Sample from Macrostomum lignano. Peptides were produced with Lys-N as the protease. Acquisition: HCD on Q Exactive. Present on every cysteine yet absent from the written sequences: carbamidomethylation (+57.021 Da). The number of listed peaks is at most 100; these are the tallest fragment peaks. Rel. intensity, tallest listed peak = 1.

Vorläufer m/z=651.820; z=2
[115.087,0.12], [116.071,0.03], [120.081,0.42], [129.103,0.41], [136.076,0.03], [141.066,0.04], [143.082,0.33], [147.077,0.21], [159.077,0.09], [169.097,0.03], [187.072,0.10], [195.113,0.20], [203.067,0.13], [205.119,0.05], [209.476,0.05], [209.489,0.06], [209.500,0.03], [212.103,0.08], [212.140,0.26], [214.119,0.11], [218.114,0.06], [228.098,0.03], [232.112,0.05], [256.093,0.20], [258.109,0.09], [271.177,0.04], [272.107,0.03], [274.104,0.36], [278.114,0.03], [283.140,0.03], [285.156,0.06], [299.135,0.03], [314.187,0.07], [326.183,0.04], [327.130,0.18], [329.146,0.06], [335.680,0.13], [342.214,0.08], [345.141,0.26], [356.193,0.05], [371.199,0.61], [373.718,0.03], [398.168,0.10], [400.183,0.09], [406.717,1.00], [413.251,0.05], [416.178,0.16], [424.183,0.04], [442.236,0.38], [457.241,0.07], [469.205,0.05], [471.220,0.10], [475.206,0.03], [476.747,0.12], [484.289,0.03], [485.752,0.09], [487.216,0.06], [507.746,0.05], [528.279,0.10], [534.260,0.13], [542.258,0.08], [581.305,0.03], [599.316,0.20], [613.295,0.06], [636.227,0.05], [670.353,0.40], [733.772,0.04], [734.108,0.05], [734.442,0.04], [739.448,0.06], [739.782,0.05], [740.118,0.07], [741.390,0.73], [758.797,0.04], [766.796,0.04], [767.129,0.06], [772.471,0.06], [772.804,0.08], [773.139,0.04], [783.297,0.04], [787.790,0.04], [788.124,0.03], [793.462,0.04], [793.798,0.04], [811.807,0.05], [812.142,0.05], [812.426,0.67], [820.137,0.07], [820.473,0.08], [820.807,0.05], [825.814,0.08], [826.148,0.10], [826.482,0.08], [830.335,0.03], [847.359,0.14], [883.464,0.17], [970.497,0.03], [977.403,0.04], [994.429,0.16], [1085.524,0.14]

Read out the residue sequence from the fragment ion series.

The neutral mass is 1301.625 Da for the 2+ precursor at m/z 651.820.

b series, reading in from the N-terminus, initial value a proton (1.007):
b? 271.177: +270.170 = an unassigned stretch
b? 342.214: +71.037 = A
b? 457.241: +115.027 = D
b? 528.279: +71.038 = A
b? 599.316: +71.037 = A
b? 670.353: +71.037 = A
b? 741.390: +71.037 = A
b? 812.426: +71.036 = A
b? 883.464: +71.038 = A
b? 970.497: +87.033 = S
b? 1085.524: +115.027 = D
From the final b ion to the full peptide (MH+, water subtracted): 199.10 = perhaps A + Q (order unknown)

From these steps alone: <gap 270.170>ADAAAAAASD<gap 199.10>.

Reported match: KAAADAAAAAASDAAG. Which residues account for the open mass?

KAA weighs 270.169, for the gap of 270.170.
AAG weighs 199.096, for the gap of 199.10.
Peptide mass: 1301.621 Da (calculated).

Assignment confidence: 99%
What each peak is: 115.087 is AA-CO internal | 141.066 is AS-H2O internal | 143.082 is AA internal | 147.077 is y2 | 159.077 is AS internal | 187.072 is AD internal | 203.067 is SD internal | 214.119 is AAA internal | 218.114 is y3 | 256.093 is ASD-H2O internal | 258.109 is AAD internal | 271.177 is b3 | 274.104 is ASD internal | 285.156 is AAAA internal | 329.146 is AAAD internal | 335.680 is b8(2+) | 342.214 is b4 | 345.141 is AASD internal | 371.199 is b9(2+) | 406.717 is b10(2+) | 442.236 is b11(2+) | 457.241 is b5 | 476.747 is b12-H2O(2+) | 485.752 is b12(2+) | 528.279 is b6 | 534.260 is b13-H2O(2+) | 581.305 is b7-H2O | 599.316 is b7 | 670.353 is b8 | 741.390 is b9 | 812.426 is b10 | 883.464 is b11 | 970.497 is b12 | 1085.524 is b13